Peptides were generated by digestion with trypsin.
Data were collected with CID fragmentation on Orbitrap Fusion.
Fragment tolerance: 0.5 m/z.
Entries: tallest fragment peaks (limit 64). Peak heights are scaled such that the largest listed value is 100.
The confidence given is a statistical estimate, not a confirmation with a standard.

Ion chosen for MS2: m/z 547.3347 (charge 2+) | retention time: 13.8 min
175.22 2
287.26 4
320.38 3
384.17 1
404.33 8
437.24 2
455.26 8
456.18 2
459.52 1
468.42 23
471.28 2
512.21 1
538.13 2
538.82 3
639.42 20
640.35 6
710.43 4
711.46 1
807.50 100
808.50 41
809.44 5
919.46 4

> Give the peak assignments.
807.50 → y8
808.50 → y8 isotope
468.42 → y9++
639.42 → y6
455.26 → b5
404.33 → y8++
640.35 → y6 isotope
287.26 → b3
919.46 → b10
710.43 → y7
320.38 → y6++
456.18 → b5 isotope
437.24 → b5-H2O
471.28 → y4
711.46 → y7 isotope

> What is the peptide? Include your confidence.
SAKPAPAPAKR (almost certain)

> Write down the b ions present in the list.
b3, b5 and b10.

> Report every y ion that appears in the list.
y4, y6, y7, y8 and y9.

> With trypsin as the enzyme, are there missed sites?
The missed-cleavage count is 1, with no cut after K10.